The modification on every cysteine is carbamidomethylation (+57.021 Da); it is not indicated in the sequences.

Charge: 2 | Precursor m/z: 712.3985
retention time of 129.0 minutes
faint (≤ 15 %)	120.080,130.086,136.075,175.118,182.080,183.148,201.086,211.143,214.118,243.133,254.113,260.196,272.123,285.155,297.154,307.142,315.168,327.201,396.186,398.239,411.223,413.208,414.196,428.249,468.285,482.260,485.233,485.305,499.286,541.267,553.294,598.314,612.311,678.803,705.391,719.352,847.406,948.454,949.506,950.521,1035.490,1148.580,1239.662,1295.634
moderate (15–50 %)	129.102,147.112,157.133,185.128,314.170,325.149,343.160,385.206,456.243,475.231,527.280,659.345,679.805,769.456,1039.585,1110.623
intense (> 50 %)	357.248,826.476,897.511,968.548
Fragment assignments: 129.102 -> y1-18; 130.086 -> y1-17; 147.112 -> y1; 157.133 -> a2; 183.148 -> internal-PL-28; 185.128 -> b2; 201.086 -> internal-EA; 211.143 -> internal-PL; 214.118 -> internal-AAA; 243.133 -> internal-LE; 254.113 -> internal-EAA-18; 260.196 -> y2; 272.123 -> internal-EAA; 285.155 -> internal-AAAA; 314.170 -> b3; 343.160 -> internal-EAAA; 357.248 -> y3; 385.206 -> b4; 428.249 -> a5; 456.243 -> b5; 468.285 -> y4-17; 485.305 -> y4; 499.286 -> a6; 527.280 -> b6; 598.314 -> b7; 769.456 -> y8; 826.476 -> y9; 897.511 -> y10; 968.548 -> y11; 1039.585 -> y12; 1110.623 -> y13; 1239.662 -> y14
Best match: ALEAAAAGGGGLQPLK (near certain, 99%)
Theoretical neutral mass: 1422.7831 Da
Mass error: -0.4 ppm
Matched intensity: 70%
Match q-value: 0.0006
Residues whose order the peaks leave open: A1-L2, G9-L12

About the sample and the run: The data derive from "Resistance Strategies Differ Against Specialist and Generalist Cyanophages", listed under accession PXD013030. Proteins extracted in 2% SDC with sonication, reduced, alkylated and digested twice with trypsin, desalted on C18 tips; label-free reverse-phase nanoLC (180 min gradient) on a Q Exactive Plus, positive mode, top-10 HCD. Protease: trypsin. Which fragmentation method? HCD.